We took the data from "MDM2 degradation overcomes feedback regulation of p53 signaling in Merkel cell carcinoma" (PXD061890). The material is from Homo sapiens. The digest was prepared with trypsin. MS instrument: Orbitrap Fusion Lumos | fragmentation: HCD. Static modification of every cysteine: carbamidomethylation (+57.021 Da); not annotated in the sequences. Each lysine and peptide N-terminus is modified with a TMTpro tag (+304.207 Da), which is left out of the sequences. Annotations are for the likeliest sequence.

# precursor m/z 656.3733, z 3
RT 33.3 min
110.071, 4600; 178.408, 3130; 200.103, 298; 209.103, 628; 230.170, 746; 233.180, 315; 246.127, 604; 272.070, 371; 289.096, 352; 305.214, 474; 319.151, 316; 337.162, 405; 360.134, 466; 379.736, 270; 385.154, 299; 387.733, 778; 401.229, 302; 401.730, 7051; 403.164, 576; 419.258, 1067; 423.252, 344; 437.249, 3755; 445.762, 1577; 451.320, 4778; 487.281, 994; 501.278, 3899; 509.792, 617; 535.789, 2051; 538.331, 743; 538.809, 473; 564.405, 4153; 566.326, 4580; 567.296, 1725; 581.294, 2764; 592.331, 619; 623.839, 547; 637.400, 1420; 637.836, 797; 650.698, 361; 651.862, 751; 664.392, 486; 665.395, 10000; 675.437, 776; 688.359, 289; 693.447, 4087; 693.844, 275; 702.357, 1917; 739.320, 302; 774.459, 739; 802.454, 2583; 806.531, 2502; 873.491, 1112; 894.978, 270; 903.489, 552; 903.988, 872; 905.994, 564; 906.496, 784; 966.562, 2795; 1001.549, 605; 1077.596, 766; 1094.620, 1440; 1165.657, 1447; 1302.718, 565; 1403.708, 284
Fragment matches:
  451.32 y1 +K
  564.41 y2 +L
  693.45 y3 +E
  806.53 y4 +L
  966.56 y5 +C
  1094.62 y6 +Q
  1165.66 y7 +A
  1302.72 y8 +H
  651.86 y8²⁺
  419.26 b1 +N
  566.33 b2 +F
  665.40 b3 +V
  802.45 b4 +H
  401.73 b4²⁺
  873.49 b5 +A
  437.25 b5²⁺
  1001.55 b6 +Q
  501.28 b6²⁺
  581.29 b7²⁺ +C
  637.84 b8²⁺ +L
  1403.71 b9 +E
  702.36 b9²⁺
  675.44 y3-H2O
  1077.60 y6-NH3
  538.81 y6-H2O²⁺
  693.84 b9-NH3²⁺
  538.33 a2
  637.40 a3
  774.46 a4
  650.70 p-NH3³⁺
  200.10 internal AQ
  209.10 internal HA
  289.10 internal QC
  337.16 internal HAQ
  360.13 internal AQC
  385.15 internal CLE-H2O
  403.16 internal CLE
  110.07 immonium H
  305.21 tag ion
Sequence: NFVHAQCLELK
Match probability: 99%
Theoretical neutral mass: 1966.0955 Da | Error: +1.3 ppm | Intensity explained: 80% | Cleavages seen: 10 of 10 | Species: Homo sapiens | Precursor neutral mass: 1966.098 Da | Residues whose order the peaks leave open: none